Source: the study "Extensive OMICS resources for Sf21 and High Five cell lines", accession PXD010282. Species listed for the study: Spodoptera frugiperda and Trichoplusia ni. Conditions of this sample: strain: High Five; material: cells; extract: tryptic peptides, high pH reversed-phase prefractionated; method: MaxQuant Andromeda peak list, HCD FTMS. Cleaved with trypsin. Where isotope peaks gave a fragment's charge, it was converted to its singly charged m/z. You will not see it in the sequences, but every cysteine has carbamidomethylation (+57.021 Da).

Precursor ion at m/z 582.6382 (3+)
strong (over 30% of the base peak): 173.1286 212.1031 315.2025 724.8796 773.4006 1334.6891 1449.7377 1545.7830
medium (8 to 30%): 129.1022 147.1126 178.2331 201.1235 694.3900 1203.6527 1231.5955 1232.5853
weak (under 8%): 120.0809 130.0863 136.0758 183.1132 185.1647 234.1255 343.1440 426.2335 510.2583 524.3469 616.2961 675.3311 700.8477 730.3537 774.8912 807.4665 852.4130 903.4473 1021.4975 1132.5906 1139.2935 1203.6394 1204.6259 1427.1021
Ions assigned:
mz,ion
129.1022,y1-H2O
130.0863,y1-NH3
147.1126,y1
173.1286,a2
183.1132,b2-H2O
201.1235,b2
212.1031,internal PN
315.2025,y3
343.1440,internal PNM
426.2335,y4-H2O
694.3900,y6
724.8796,y13 2+
773.4006,y14 2+
807.4665,y7
1203.6527,y11
1334.6891,y12
1545.7830,y14
Putative peptide: SLPNMATSHLLHEPAK
Confidence: 0.99
Also possible: none
Modifications: none
Formula: C76H124N22O23S
Calculated monoisotopic mass: 1744.8930 Da
Precursor mass error: -0.2 ppm
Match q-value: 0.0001
Precursor neutral mass: 1744.893 Da
Residues whose order the peaks leave open: S1-L2, A6-H9, L11-E13, P14-A15